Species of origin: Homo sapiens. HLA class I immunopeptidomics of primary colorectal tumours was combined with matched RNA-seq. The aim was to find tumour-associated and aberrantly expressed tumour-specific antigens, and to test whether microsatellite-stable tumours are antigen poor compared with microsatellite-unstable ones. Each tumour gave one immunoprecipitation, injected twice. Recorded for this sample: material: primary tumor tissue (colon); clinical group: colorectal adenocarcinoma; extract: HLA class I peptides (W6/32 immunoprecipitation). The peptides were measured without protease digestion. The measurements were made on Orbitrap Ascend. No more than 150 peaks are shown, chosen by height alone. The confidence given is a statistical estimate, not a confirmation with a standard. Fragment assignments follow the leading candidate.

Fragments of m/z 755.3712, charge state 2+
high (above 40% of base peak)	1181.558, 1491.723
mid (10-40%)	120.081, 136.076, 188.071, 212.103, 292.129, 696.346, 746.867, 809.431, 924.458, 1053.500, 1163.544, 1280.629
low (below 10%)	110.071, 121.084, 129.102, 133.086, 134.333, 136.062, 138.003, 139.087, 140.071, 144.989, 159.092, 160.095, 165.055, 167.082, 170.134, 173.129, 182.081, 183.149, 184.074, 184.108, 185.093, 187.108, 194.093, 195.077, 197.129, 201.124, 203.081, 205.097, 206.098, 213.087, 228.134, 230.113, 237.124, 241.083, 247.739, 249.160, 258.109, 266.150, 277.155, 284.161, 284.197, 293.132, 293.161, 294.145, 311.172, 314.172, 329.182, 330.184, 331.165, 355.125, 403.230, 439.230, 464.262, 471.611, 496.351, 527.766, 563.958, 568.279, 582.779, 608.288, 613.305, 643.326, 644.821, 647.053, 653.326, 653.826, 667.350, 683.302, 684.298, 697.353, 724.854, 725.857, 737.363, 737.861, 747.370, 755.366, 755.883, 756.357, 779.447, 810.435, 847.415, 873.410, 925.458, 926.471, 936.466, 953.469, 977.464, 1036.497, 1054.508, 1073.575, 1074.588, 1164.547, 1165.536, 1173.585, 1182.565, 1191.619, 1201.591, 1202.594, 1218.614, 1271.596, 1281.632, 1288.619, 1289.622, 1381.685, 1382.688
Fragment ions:
  205.097 y(1)
  292.129 y(2)
  696.346 y(5)
  809.431 y(6)
  924.458 y(7)
  1053.500 y(8)
  1181.558 y(9)
  1280.629 y(10)
  1381.685 y(11)
  230.113 b(2)
  329.182 b(3)
  1218.614 b(10)
  653.326 b(11)^2
  1163.544 y(9)-18
  212.103 b(2)-18
  213.087 b(2)-17
  311.172 b(3)-18
  439.230 b(4)-18
  568.279 b(5)-18
  683.302 b(6)-18
  953.469 b(8)-17
  527.766 b(9)-17^2
  1201.591 b(10)-17
  1288.619 b(11)-17
  755.366 parent^2
  173.129 int. TV-28
  201.124 int. TV
  228.134 int. VQ
  258.109 int. QE
  120.081 immonium F
  159.092 immonium W
  121.084 immonium F 13C
  160.095 immonium W 13C
  206.098 y(1) 13C
  293.132 y(2) 13C
  330.184 b(3) 13C
  697.353 y(5) 13C
  810.435 y(6) 13C
  925.458 y(7) 13C
  1054.508 y(8) 13C
  1164.547 y(9)-18 13C
  1182.565 y(9) 13C
  1202.594 b(10)-17 13C
  1281.632 y(10) 13C
  1289.622 b(11)-17 13C
  1382.688 y(11) 13C
Proposed peptides:
1. QTVQEDLRTFSW: secure
Molecular formula: C67H100N18O22
Share of listed intensity explained: 54%
Bonds covered: 9 of 11
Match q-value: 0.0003
Source protein: Ras GTPase-activating protein-binding protein 1 (G3BP1, Q13283)
Protein positions: 240-251
Species: Homo sapiens
Order not shown by the fragments: R8-F10